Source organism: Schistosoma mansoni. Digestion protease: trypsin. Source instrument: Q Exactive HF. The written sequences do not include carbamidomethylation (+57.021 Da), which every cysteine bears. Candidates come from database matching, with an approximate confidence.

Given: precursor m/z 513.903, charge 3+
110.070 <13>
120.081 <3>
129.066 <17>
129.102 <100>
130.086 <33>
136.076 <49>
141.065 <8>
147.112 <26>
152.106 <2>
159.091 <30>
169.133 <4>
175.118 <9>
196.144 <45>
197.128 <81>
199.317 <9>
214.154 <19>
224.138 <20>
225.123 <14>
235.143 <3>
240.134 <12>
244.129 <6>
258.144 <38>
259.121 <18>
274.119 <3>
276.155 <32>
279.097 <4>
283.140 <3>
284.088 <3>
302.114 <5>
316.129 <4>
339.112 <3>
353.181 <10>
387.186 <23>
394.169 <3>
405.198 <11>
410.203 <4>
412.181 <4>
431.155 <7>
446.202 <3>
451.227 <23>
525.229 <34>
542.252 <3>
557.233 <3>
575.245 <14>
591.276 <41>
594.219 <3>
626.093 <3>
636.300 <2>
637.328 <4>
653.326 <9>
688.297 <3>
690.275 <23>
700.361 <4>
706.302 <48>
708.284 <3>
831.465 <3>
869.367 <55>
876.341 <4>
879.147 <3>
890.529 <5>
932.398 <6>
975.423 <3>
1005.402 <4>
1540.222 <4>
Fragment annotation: 147.11 = y1 +K; 276.16 = y2 +E; 405.20 = y3 +E; 591.28 = y4 +W; 706.30 = y5 +D; 869.37 = y6 +Y; 129.10 = y1-H2O; 130.09 = y1-NH3; 258.14 = y2-H2O; 387.19 = y3-H2O; 688.30 = y5-H2O; 224.14 = b2-H2O; 225.12 = b2-NH3; 353.18 = b3-H2O; 410.20 = b4-H2O; 525.23 = b5-H2O; 653.33 = b6-H2O; 932.40 = b8-NH3; 214.15 = a2; 244.13 = internal-DK; 274.12 = internal-DW-CO; 279.10 = internal-YD; 302.11 = internal-DW; 316.13 = internal-WE; 431.16 = internal-DWE; 594.22 = internal-YDWE; 136.08 = Imm-Y; 159.09 = Imm-W
Match: QLEGDKYDWEEK
Probability: 99%
Elemental formula: C68H98N16O25; Theoretical neutral mass: 1538.6889 Da; Backbone bonds with an ion: 6 of 11